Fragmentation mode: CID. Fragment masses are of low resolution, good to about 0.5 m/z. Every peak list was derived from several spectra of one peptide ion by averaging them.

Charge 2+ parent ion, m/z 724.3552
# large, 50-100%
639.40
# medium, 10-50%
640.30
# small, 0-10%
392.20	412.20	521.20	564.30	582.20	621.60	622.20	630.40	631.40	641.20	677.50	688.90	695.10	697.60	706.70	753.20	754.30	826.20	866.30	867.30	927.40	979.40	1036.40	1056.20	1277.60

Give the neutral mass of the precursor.
From (m/z − 1.00728) × 2 we get 1446.696 Da.

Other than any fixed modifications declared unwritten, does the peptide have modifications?
Yes, modified as follows: carbamidomethylation on C13.

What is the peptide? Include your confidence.
GLPGSGILMTEGC[Carbamidomethyl]R
Certainty: high, 99%

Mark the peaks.
y3 (392.20), y4 (521.20), y5 (622.20), y6 (753.20), y7 (866.30), y9 (1036.40), y12^2 (639.40), b7 (582.20), b10 (927.40), y12-H2O^2 (630.40), y6 isotope (754.30), y7 isotope (867.30)